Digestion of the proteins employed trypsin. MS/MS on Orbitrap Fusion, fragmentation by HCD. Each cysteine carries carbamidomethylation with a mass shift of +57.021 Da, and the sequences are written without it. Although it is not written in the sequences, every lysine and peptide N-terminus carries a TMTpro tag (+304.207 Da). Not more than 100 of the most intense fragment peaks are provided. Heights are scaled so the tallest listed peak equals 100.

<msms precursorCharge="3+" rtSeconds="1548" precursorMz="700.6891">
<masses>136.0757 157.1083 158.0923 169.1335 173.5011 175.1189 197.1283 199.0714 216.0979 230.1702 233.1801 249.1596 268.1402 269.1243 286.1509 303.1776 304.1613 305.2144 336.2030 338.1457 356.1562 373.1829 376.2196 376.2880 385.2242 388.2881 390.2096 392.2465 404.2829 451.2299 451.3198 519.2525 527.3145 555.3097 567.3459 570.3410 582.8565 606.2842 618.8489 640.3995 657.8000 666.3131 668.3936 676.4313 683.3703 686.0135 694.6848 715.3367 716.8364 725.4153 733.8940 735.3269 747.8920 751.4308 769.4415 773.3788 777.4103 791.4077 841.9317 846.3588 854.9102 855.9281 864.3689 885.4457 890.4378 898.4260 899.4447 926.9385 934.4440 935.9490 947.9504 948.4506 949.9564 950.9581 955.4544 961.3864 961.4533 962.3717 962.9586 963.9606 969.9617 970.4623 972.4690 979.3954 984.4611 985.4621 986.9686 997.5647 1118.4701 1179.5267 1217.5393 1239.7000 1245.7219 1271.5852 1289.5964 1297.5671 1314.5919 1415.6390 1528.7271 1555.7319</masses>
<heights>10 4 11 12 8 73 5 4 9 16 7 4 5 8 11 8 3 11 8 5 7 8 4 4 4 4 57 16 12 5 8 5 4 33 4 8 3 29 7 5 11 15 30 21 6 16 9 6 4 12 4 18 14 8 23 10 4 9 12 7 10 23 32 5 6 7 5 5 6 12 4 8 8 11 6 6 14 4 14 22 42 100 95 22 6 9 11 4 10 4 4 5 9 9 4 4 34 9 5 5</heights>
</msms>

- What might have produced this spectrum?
  SYLTPVRDEESESQR, probability 99%

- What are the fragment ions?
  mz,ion
175.1189,y1+
303.1776,y2+
390.2096,y3+
519.2525,y4+
606.2842,y5+
735.3269,y6+
864.3689,y7+
979.3954,y8+
666.3131,y11++
716.8364,y12++
773.3788,y13++
854.9102,y14++
392.2465,b1+
555.3097,b2+
668.3936,b3+
769.4415,b4+
618.8489,b8++
683.3703,b9++
747.8920,b10++
791.4077,b11++
855.9281,b12++
899.4447,b13++
157.1083,y1-H2O+
158.0923,y1-NH3+
286.1509,y2-NH3+
373.1829,y3-NH3+
846.3588,y7-H2O+
961.3864,y8-H2O+
962.3717,y8-NH3+
1118.4701,y9-NH3+
1217.5393,y10-NH3+
1314.5919,y11-NH3+
657.8000,y11-NH3++
1415.6390,y12-NH3+
1528.7271,y13-NH3+
751.4308,b4-H2O+
890.4378,b13-H2O++
527.3145,a2+
640.3995,a3+
694.6848,parent-H2O+++
169.1335,PV-CO internal
197.1283,PV internal
216.0979,SQ internal
136.0757,imm(Y)
305.2144,tag ion

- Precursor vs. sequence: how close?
  From the calculated m/z, 700.6891, an error of 0.0 ppm follows.